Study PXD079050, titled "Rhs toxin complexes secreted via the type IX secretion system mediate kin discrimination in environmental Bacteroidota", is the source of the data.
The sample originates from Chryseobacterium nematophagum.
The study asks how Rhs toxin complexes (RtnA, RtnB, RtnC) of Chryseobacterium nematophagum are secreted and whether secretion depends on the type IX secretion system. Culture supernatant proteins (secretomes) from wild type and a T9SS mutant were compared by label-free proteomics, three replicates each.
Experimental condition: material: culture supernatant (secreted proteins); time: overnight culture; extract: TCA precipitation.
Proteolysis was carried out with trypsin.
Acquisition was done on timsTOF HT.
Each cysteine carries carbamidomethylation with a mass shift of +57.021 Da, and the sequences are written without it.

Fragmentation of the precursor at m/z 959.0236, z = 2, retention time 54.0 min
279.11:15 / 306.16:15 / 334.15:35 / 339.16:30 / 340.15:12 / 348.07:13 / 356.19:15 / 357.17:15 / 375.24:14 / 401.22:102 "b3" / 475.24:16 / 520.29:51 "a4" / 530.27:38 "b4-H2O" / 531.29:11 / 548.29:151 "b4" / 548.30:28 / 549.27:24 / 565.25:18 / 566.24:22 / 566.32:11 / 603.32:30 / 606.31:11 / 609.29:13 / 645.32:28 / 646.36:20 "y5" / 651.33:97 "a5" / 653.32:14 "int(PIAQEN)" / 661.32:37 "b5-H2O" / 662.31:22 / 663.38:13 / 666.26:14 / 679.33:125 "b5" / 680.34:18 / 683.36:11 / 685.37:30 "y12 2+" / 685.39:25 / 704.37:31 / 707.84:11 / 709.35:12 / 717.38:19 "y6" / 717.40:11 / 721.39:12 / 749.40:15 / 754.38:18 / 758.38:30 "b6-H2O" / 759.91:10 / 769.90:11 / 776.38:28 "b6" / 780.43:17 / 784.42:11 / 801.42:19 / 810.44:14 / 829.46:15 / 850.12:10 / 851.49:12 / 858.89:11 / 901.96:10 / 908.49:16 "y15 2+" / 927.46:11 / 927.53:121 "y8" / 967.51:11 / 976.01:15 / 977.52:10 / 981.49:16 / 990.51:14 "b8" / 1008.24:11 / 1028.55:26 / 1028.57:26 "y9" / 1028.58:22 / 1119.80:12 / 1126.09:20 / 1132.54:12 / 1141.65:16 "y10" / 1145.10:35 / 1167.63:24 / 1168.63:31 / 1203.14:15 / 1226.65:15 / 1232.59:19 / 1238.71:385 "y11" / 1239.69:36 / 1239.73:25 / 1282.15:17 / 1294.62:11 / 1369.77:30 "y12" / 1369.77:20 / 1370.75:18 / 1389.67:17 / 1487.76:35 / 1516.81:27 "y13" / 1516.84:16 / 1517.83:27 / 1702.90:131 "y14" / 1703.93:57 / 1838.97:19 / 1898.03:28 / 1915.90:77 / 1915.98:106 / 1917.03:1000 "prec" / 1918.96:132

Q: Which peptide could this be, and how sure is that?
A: TLWFMPITPIAQENKK
Confidence: 99%

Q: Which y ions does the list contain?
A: y5, y6, y8, y9, y10, y11, y12, y13, y14 and y15.

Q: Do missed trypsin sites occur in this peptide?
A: Uncut after K15; total 1.

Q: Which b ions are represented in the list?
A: b3, b4, b5, b6 and b8.